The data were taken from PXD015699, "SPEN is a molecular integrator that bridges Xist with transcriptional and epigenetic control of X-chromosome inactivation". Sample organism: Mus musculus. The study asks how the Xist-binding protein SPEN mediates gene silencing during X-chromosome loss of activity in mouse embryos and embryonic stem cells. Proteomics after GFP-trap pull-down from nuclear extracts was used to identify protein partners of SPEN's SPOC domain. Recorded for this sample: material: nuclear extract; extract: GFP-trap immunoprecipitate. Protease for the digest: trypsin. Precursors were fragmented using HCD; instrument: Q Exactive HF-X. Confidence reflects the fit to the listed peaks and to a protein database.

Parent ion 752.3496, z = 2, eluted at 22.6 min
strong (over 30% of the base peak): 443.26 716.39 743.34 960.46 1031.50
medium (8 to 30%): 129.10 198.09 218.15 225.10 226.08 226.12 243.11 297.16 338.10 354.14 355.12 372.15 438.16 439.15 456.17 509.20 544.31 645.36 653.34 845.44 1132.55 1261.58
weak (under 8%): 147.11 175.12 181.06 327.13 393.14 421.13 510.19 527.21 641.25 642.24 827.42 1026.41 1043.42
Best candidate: QNETADEATTPQAK
Reliability: 99%
Mods: none | Chemical formula: C60H98N18O27 | Theoretical neutral mass: 1502.6849 Da | Error: -0.2 ppm | Matched intensity: 81% | Cleavages seen: 11 of 13 | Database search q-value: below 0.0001 | Source protein: Nucleolar and coiled-body phosphoprotein 1 (Nolc1, E9Q5C9) | Measured neutral mass: 1502.685 Da
Peak identities: y1-18 129.10, y1 147.11, y2 218.15, b2-18 225.10, b2-17 226.08, int(PQ) 226.12, b2 243.11, int(PQA) 297.16, b3-18 354.14, b3-17 355.12, b3 372.15, y4 443.26, b4-17 456.17, b5-17 527.21, y5 544.31, b6-18 641.25, b6-17 642.24, y6 645.36, y7 716.39, p-18^2 743.34, y8-18 827.42, y8 845.44, y9 960.46, y10 1031.50, b10-18 1043.42, y11 1132.55, y12 1261.58